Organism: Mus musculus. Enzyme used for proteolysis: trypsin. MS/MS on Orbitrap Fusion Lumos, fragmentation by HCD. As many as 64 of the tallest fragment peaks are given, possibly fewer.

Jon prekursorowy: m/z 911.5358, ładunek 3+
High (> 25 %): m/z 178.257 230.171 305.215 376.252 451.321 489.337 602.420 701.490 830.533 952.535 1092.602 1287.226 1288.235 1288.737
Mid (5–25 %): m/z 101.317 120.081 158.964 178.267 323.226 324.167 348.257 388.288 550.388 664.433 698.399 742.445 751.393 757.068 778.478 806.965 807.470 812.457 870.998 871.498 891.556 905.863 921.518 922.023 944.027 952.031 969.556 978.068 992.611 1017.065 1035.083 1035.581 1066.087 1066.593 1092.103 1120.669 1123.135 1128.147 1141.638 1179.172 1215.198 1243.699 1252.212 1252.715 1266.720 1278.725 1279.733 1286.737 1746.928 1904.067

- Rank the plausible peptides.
  (+304.21)-ALIVEPSRELAEQTLNNVK(+304.21)
Reliability: 99%

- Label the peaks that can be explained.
  305.215 (tag ion), 348.257 (a1), 376.252 (b1), 451.321 (y1), 489.337 (b2), 550.388 (y2), 602.420 (b3), 664.433 (y3), 701.490 (b4), 742.445 (b11^2), 778.478 (y4), 806.965 (b12^2), 807.470 (b12^2 isotope), 830.533 (b5), 870.998 (b13^2), 871.498 (b13^2 isotope), 891.556 (y5), 905.863 (precursor-17^3), 921.518 (b14^2), 922.023 (b14^2 isotope), 952.031 (y14^2), 952.535 (y14^2 isotope), 969.556 (b15-17^2), 978.068 (b15^2), 992.611 (y6), 1035.083 (b16^2), 1035.581 (b16^2 isotope), 1066.087 (y16^2), 1066.593 (y16^2 isotope), 1092.103 (b17^2), 1092.602 (b17^2 isotope), 1120.669 (y7), 1141.638 (b18^2), 1179.172 (y18^2)

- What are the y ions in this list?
  y1, y2, y3, y4, y5, y6, y7, y14, y16 and y18.

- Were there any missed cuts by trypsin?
  1, namely after R8.

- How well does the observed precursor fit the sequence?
  The error is +4.6 ppm, given a calculated m/z of 911.5316.